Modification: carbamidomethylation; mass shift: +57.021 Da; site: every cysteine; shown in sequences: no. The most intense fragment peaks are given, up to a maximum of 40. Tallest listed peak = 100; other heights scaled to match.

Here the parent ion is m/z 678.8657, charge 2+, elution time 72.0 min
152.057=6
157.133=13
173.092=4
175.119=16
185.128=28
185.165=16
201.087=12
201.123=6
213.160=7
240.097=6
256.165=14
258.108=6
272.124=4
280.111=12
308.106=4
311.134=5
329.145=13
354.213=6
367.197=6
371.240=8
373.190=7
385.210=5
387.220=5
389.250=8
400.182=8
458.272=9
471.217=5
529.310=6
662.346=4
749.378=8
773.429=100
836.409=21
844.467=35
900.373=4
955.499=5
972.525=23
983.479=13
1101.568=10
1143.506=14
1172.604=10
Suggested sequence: LAAEQAPFASPVR - moderate / IAAEQAPFASPVR - very weak
The sequence fits with Ile and with Leu.
Precursor neutral mass: 1355.717 Da
Marked peaks for the leading candidate: 157.133 = a2, 173.092 = internal AE-CO, 175.119 = y1, 185.128 = b2, 201.087 = internal AE, 240.097 = internal EQ-H2O, 256.165 = b3, 258.108 = internal EQ, 272.124 = internal AAE, 311.134 = internal AEQ-H2O, 329.145 = internal AEQ, 354.213 = y3-NH3, 367.197 = b4-H2O, 371.240 = y3, 385.210 = b4, 387.220 = y7^2+, 400.182 = internal AAEQ, 458.272 = y4, 529.310 = y5, 773.429 = y7, 844.467 = y8, 955.499 = y9-NH3, 972.525 = y9, 1101.568 = y10, 1172.604 = y11

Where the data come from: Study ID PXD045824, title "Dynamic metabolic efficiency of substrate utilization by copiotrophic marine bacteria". Species in the dataset: Alteromonas macleodii and Ruegeria pomeroyi DSS-3. Sample conditions: strain: DSS-3; material: cells; medium: glucose + acetate. The digesting enzyme was trypsin. MS instrument: Orbitrap Fusion.